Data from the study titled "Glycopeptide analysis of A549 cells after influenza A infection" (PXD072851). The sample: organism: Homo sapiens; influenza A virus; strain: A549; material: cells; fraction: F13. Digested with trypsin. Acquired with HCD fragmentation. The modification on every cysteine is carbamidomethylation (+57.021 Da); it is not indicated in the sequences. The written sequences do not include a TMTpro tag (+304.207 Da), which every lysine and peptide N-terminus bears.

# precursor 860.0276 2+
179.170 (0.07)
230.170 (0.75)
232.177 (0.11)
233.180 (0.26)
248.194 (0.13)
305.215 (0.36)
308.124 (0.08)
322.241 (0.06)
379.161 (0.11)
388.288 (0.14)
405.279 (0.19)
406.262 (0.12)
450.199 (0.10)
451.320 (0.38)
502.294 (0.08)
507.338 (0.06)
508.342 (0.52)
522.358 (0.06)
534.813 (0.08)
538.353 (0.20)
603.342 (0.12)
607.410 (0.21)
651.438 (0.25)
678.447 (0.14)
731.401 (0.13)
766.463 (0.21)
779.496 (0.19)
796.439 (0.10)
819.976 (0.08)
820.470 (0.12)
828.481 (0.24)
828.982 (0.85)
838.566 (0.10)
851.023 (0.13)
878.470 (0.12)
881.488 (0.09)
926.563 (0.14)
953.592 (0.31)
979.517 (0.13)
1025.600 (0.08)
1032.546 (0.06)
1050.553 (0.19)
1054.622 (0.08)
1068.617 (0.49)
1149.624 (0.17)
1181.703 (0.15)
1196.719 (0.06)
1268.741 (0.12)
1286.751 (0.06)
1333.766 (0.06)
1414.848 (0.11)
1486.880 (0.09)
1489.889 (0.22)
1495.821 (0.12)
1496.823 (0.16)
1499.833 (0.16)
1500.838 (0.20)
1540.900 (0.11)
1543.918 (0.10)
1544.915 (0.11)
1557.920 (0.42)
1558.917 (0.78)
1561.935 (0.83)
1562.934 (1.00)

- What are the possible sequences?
    TKDDISK, probability 99%

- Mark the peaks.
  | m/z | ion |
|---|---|
| 305.22 | cleaved tag |
| 406.26 | b1 |
| 451.32 | y1 |
| 534.81 | b4(2+) |
| 538.35 | y2 |
| 651.44 | y3 |
| 766.46 | y4 |
| 838.57 | b2 |
| 851.02 | precursor-H2O(2+) |
| 881.49 | y5 |
| 953.59 | b3 |
| 1068.62 | b4 |
| 1181.70 | b5 |
| 1268.74 | b6 |

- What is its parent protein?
  Sphingosine-1-phosphate lyase 1 (SGPL1, O95470, Homo sapiens), residues 95 to 101.

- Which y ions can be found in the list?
  y1, y2, y3, y4 and y5.

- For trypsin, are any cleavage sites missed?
  Missed sites: 1, after K2.

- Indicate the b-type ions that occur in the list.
  b1, b2, b3, b4, b5 and b6.